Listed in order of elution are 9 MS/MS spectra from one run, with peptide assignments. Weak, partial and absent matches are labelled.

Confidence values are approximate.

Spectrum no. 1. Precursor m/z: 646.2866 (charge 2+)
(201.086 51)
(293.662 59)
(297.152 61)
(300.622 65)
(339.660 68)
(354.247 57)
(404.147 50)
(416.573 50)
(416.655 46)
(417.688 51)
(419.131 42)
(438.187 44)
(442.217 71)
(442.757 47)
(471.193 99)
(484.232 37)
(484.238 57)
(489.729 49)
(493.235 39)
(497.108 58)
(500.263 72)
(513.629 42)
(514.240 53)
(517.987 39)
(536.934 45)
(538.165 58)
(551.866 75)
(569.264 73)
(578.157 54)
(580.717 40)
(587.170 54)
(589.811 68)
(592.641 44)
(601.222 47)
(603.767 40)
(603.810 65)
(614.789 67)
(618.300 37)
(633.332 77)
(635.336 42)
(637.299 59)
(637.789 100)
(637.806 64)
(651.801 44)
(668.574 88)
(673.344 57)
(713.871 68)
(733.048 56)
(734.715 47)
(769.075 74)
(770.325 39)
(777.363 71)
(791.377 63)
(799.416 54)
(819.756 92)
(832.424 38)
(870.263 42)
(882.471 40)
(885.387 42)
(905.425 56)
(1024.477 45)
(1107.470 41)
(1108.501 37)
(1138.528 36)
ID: SPDSQEDESGIK, about even, 60%
Assignments:
m/z 777.363: y(7)
m/z 905.425: y(8) +Q
m/z 1107.470: y(10) +DS

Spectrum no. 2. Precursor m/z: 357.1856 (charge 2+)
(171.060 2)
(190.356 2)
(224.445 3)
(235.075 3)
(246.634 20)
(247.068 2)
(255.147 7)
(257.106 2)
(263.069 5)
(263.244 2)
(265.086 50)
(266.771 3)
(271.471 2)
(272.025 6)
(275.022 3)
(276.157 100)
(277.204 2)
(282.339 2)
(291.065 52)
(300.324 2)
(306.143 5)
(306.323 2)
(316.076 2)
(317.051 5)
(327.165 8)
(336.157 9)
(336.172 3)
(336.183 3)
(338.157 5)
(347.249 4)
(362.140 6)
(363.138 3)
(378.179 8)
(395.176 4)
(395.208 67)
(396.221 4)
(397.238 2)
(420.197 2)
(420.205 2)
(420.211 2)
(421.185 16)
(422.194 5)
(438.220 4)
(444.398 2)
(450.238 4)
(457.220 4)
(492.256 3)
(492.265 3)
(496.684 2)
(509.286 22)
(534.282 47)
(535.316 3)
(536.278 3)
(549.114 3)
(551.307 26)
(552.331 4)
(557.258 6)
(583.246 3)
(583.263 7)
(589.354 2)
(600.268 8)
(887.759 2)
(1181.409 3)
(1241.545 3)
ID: unidentified

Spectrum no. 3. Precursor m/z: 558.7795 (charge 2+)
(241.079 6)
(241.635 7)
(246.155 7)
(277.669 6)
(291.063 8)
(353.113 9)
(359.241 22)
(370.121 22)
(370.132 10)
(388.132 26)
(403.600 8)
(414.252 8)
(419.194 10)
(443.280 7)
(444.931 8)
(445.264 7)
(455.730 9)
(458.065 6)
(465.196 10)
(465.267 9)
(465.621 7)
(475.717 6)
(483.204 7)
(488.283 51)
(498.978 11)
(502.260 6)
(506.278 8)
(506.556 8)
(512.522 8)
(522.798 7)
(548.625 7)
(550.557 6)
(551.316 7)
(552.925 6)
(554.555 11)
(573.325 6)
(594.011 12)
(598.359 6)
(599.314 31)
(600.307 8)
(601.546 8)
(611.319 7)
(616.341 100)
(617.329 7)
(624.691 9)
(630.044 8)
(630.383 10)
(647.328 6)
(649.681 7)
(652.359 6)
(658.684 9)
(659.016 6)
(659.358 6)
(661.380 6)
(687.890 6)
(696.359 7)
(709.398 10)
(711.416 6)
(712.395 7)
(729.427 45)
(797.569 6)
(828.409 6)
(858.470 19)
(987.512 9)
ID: EEELQEIRA, highly likely, 90%; else EEELQEAIR, less likely, 5%
The fragments do not clearly separate these candidates.
Assignments, taking the likeliest candidate:
m/z 246.155: y(2) +RA
m/z 359.241: y(3) +I
m/z 488.283: y(4) +E
m/z 616.341: y(5) +Q
m/z 729.427: y(6) +L
m/z 858.470: y(7) +E
m/z 987.512: y(8) +E
m/z 388.132: b(3) +EEE
m/z 599.314: y(5)-NH3
m/z 711.416: y(6)-H2O
m/z 712.395: y(6)-NH3
m/z 241.079: b(2)-H2O
m/z 370.121: b(3)-H2O
m/z 483.204: b(4)-H2O

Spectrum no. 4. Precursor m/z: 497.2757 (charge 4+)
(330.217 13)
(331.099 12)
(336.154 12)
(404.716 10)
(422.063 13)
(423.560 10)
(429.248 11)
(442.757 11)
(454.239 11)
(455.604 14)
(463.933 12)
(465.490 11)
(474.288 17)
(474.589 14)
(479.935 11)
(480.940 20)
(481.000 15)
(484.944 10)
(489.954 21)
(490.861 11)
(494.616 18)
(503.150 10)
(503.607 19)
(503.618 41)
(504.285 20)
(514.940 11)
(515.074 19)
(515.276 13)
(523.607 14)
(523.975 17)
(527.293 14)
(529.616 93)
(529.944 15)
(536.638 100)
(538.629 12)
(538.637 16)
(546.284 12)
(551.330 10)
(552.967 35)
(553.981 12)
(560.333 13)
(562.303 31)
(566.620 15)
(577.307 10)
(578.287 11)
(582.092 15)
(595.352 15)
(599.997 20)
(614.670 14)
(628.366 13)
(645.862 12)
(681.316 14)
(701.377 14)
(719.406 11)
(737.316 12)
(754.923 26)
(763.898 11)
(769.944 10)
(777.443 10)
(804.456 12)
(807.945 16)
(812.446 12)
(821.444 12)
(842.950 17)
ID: none found

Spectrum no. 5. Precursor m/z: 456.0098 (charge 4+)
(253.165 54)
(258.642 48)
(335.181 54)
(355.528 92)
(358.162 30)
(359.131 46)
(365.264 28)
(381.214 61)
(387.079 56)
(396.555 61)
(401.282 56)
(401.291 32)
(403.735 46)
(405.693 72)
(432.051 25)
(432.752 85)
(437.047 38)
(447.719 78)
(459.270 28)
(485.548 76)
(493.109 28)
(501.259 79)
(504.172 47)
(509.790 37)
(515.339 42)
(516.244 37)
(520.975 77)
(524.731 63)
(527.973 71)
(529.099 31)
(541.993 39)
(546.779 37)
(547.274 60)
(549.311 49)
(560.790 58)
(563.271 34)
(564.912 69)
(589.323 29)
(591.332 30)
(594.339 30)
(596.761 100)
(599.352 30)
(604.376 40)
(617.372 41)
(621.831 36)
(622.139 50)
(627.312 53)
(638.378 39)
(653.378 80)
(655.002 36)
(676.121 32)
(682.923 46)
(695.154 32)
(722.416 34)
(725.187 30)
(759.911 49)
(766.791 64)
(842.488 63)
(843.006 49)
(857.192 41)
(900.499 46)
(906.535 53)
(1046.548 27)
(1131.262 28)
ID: unassigned

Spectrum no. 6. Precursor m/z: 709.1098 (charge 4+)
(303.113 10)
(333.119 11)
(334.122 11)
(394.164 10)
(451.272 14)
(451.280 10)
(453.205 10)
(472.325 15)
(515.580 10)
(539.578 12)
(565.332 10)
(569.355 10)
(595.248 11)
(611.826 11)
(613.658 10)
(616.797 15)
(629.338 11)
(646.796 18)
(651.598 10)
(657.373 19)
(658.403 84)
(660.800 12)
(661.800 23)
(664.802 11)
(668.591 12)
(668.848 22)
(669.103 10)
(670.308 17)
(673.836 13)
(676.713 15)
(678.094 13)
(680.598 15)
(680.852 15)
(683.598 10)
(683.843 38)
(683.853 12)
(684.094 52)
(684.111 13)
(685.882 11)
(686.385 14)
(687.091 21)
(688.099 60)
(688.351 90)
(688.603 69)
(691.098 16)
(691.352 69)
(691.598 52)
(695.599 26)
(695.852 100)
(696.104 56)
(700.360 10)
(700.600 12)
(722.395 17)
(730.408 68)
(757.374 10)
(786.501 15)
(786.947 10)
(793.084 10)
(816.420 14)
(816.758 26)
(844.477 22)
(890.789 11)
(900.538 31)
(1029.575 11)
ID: none found

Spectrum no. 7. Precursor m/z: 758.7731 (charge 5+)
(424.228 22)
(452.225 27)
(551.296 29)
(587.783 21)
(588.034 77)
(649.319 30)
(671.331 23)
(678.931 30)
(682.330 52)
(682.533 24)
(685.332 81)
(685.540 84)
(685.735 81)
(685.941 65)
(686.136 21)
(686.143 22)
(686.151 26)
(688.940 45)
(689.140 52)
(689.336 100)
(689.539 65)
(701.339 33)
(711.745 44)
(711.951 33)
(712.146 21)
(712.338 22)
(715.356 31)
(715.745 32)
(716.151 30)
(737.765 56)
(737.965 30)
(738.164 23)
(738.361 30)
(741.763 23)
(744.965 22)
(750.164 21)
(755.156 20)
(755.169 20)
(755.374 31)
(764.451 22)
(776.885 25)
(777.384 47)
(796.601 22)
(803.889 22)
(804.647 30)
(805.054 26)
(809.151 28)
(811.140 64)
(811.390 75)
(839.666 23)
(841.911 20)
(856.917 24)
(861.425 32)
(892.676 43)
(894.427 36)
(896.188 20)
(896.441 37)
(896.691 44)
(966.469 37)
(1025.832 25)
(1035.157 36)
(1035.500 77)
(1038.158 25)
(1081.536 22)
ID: unassigned

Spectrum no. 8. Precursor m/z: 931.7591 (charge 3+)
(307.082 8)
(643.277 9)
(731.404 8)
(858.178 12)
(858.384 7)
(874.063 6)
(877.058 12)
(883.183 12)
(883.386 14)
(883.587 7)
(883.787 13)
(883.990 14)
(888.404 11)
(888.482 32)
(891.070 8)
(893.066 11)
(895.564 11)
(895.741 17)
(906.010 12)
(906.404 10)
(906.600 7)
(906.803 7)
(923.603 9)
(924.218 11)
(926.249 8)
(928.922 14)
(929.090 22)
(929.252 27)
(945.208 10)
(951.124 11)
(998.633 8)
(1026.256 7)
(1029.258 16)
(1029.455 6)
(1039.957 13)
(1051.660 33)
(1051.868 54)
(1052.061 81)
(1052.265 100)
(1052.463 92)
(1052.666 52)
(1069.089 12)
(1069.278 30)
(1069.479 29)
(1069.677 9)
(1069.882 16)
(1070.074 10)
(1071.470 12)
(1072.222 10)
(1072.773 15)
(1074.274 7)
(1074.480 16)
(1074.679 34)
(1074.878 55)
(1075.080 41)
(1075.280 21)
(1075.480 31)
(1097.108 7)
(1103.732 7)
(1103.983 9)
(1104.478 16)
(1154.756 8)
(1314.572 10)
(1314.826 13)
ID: none found

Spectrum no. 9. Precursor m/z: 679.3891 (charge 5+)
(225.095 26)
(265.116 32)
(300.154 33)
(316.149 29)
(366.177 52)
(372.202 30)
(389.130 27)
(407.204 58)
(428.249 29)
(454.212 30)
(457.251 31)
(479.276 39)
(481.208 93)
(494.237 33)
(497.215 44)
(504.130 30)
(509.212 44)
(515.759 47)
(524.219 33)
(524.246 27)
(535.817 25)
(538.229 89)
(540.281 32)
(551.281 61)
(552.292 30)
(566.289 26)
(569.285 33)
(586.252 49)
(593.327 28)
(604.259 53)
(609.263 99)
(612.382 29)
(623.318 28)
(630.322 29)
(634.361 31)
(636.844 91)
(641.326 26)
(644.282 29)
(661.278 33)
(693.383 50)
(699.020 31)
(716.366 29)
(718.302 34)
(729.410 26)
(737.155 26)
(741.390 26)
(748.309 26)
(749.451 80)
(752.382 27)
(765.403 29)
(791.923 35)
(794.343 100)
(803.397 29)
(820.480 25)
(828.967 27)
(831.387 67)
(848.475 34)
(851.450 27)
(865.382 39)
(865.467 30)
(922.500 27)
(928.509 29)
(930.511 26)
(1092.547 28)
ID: unassigned

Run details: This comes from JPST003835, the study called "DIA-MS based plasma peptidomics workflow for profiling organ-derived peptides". The sample was sourced from Mus musculus. Sample details: material: kidney; extract: endogenous peptide extract. Data were acquired on peptides that had not been treated with a protease. MS instrument: timsTOF HT.